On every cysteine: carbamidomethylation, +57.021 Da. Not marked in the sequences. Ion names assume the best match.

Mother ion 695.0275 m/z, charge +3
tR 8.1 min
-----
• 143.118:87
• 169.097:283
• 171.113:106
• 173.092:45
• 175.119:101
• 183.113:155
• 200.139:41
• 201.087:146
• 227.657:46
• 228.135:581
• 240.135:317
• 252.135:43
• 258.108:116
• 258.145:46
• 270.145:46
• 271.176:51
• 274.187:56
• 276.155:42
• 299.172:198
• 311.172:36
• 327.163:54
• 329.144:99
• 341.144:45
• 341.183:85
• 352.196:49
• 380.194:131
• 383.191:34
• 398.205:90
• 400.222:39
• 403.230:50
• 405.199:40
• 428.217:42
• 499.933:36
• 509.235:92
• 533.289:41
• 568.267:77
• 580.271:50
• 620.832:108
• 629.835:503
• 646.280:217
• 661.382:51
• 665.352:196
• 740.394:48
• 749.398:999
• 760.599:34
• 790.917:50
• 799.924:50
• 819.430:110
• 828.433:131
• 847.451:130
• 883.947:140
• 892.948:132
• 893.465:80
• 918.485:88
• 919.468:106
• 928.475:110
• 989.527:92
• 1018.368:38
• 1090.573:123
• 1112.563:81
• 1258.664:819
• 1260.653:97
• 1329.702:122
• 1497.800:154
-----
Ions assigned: 276.155 is y2 +EK; 405.199 is y3 +E; 533.289 is y4 +K; 661.382 is y5 +K; 847.451 is y7 +GE; 918.485 is y8 +A; 989.527 is y9 +A; 1090.573 is y10 +T; 1258.664 is y12 +PA; 629.835 is y12^2+; 1329.702 is y13 +A; 665.352 is y13^2+; 1497.800 is y15 +PA; 749.398 is y15^2+; 799.924 is y16^2+ +T; 828.433 is y17^2+ +G; 892.948 is y18^2+ +E; 928.475 is y19^2+ +A; 228.135 is b3 +GAV; 299.172 is b4 +A; 428.217 is b5 +E; 258.145 is y2-H2O; 620.832 is y12-H2O^2+; 740.394 is y15-H2O^2+; 790.917 is y16-H2O^2+; 819.430 is y17-H2O^2+; 883.947 is y18-H2O^2+; 919.468 is y19-H2O^2+; 568.267 is b7-H2O; 200.139 is a3; 271.176 is a4; 400.222 is a5; 143.118 is internal AV-CO; 169.097 is internal PA; 171.113 is internal AV; 173.092 is internal AT; 201.087 is internal AE; 240.135 is internal PAA; 252.135 is internal TPA-H2O; 258.108 is internal AEG; 270.145 is internal TPA; 311.172 is internal AAPA; 327.163 is internal GTPA; 329.144 is internal AAGE; 341.183 is internal TPAA
What it could be:
1) GAVAEGTPAAPATAAGEKKEEK (99%)
Mods: none; Formula: C88H147N25O33; Calculated mass: 2082.0593 Da; Mass error: +0.7 ppm; Explained intensity: 82%; Backbone bonds with an ion: 15 of 21; Precursor neutral mass: 2082.061 Da; Order taken from the database: G1-V3, P8-A9, P11-A12, G16-E17, E21-K22

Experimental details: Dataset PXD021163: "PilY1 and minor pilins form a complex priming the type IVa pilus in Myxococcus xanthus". organism=Myxococcus xanthus DK 1622. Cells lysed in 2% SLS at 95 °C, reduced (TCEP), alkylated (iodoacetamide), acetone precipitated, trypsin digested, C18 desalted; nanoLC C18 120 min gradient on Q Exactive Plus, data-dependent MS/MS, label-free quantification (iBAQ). Sample conditions: strain: DK1622 derivative. The proteins were cleaved with trypsin.